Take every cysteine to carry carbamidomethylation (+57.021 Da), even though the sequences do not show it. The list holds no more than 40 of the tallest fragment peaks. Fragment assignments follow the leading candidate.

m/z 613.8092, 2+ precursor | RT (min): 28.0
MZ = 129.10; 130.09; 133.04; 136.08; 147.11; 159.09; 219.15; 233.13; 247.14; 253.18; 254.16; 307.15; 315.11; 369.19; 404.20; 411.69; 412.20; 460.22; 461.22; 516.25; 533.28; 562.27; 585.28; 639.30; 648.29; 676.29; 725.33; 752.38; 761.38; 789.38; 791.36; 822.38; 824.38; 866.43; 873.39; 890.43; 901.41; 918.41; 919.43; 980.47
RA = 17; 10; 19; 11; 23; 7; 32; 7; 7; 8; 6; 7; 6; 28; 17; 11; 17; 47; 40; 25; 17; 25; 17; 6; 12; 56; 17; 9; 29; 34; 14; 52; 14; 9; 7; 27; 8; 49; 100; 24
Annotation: y1 at 147.11, y5 at 639.30, y6 at 752.38, y7 at 866.43, y8 at 980.47, b2 at 247.14, y1-H2O at 129.10, y1-NH3 at 130.09, a2 at 219.15, immonium Y at 136.08
Leading candidate: VFNNIDDYVK 99%
Modified residues: none
Calculated mass: 1225.5979 Da
Error: +4.8 ppm
Matched intensity: 17%
Cleavages seen: 5 of 9
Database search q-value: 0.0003

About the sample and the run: Experimental condition: organism: Plasmodium falciparum; strain: NF54; extract: streptavidin pull-down of biotinylated proteins; method: nanoLC-MS/MS Orbitrap Exploris 480 DDA positive mode. The peptides come from proteins digested with trypsin. Tandem mass spectra were obtained by HCD.